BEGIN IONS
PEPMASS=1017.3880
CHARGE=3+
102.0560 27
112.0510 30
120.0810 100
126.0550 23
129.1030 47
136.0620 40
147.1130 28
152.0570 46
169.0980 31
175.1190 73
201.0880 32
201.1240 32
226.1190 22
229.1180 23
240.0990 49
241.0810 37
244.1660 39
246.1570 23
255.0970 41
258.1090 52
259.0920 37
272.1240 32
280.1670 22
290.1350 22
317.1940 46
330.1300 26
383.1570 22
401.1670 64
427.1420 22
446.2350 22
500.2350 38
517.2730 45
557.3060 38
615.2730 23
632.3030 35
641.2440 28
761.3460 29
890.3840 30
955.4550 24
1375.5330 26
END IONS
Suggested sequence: EAAAEEEEEDVDLFGS[Phospho]DDEEEDAEAAR, probability 0.85
Molecular formula: C119H177N30O62P
Precursor mass error: +2.1 ppm
Explained intensity: 44%
Backbone bonds with an ion: 10 of 26
Protein: Elongation factor 1-beta (NCU06035, Q7S4F0)
Taxon: Neurospora crassa
Order not fixed by the main ion series: E1-A2, A4-E19
Assignments: 175.1190: y1 | 246.1570: y2 | 317.1940: y3 | 446.2350: y4 | 517.2730: y5 | 632.3030: y6 | 761.3460: y7 | 890.3840: y8 | 201.0880: b2 | 272.1240: b3 | 615.2730: y6-NH3 | 1375.5330: y13-H3PO4 | 102.0560: a1 | 330.1300: internal AEE | 401.1670: internal AAEE | 120.0810: Imm-F

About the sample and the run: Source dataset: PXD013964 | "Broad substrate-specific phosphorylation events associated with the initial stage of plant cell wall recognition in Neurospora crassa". Taxonomy: Neurospora crassa. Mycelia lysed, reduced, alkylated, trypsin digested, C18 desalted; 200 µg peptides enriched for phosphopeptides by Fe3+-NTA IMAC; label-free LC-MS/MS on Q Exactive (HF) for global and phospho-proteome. Recorded for this sample: strain: FGSC 2489; genotype: wild type; medium: Vogel's salts, pre-grown on 2% sucrose; treatment: D-xylose; dose: 2 mM; time: 2 minute; extract: IMAC phosphopeptide enrichment. The sample was digested using trypsin.